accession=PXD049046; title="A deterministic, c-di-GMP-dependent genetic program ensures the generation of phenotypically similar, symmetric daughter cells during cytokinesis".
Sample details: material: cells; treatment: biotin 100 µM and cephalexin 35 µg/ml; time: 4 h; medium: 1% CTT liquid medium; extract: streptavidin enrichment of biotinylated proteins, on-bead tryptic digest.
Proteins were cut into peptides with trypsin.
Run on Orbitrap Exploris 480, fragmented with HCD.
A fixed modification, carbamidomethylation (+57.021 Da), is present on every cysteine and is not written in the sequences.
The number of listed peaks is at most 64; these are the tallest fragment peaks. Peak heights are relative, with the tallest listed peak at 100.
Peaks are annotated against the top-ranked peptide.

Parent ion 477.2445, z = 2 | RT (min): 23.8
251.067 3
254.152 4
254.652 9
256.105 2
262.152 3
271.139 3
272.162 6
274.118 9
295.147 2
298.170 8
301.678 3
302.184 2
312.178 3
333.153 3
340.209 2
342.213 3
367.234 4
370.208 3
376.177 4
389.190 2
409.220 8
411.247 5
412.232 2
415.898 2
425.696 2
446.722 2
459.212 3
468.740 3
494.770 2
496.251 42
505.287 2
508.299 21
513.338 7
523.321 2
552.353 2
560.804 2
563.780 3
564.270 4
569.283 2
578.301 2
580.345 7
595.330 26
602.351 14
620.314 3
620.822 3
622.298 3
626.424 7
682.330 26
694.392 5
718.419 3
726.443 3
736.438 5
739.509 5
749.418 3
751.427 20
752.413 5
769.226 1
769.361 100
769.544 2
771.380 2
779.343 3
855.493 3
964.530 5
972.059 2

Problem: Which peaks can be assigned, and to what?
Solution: 262.15 is y2 +SR | 409.22 is y3 +F | 496.25 is y4 +S | 682.33 is y5 +W | 769.36 is y6 +S | 272.16 is b3 +ALS | 333.15 is y5-17^2 | 376.18 is y6-18^2 | 254.15 is b3-18 | 468.74 is p-17^2 | 274.12 is int. SW

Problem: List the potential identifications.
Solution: ALSWSFSR [99%]

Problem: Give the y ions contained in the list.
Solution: y2, y3, y4, y5 and y6.

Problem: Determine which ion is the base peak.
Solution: The m/z 769.361 peak is y6, meaning the last 6 residues (SWSFSR), charge 1+.